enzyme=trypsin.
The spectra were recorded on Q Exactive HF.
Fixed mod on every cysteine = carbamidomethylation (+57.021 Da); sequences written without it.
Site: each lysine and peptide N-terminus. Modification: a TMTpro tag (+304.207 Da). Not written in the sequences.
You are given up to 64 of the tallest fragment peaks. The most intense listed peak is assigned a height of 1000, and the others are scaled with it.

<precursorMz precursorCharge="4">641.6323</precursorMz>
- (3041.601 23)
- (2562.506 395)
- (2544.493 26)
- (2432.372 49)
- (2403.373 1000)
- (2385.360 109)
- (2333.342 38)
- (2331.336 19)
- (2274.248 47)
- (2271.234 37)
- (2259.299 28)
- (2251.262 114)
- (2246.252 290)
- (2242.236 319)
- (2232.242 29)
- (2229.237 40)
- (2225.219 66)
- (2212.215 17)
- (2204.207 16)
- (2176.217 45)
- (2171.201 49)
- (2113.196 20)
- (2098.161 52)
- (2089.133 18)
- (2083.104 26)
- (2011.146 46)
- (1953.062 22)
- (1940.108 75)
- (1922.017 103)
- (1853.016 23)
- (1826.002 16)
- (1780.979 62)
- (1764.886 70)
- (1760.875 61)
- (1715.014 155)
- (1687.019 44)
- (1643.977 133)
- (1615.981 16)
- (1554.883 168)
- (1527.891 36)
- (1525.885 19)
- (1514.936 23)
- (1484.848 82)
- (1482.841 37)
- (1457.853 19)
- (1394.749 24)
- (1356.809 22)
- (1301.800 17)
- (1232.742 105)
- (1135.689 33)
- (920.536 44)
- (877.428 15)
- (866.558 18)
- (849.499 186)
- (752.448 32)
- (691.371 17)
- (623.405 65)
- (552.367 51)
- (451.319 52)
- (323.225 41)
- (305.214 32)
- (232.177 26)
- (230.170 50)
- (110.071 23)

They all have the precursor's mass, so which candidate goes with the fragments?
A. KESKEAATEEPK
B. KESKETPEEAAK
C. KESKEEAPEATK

C, namely KESKEEAPEATK.

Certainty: 0.99
Marked peaks:
ion	m/z
whole tag	305.214
y1	451.319
y2	552.367
y3	623.405
y4	752.448
y5	849.499
b2	866.558
y6	920.536
b5	1514.936
a6	1615.981
b6	1643.977
a7	1687.019
b7	1715.014
b11	2113.196